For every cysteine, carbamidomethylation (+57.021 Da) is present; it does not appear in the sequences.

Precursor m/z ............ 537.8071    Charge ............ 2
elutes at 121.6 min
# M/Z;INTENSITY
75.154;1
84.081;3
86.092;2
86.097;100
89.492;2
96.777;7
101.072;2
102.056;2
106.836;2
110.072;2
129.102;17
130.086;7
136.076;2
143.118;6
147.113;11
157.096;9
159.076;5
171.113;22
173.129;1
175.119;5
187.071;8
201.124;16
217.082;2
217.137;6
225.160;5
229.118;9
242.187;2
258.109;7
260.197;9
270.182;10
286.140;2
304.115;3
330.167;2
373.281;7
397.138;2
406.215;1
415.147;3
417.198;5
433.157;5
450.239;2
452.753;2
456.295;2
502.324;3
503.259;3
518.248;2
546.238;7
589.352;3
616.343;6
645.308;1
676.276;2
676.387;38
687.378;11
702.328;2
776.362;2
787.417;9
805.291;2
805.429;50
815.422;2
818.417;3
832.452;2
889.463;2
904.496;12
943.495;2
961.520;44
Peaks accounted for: Imm-L/I 86.097; y(7) 805.429; y(9) 961.520; y(6) 676.387; b(2) 171.113; y(1)-H2O 129.102; internal VE-CO 201.124; y(8) 904.496; y(1) 147.113; b(3) 270.182; y(7)-H2O 787.417; internal GV 157.096; internal VE 229.118; y(2) 260.197; y(1)-NH3 130.086; y(3) 373.281; a(2) 143.118; internal ESSE 433.157; internal SSEI 417.198; internal ESS 304.115; y(5) 589.352; Imm-K-NH3 84.081; y(4) 502.324; y(8) 2+ 452.753; b(7) 702.328; internal SEI 330.167; Imm-E 102.056; b(8) 815.422; internal GVE 286.140; a(3) 242.187; internal ES 217.082
Peptide: LGVESSEIIK
Conf.: 0.99
Modifications: none | Theoretical neutral mass: 1073.5968 Da | Mass error: +2.6 ppm | Explained intensity: 79% | Cleavages seen: 9 of 9 | Observed mass: 1073.600 Da | Residues whose order the peaks leave open: none

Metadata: Proteins were digested with trypsin. The instrument was Q Exactive, and the fragmentation method was HCD.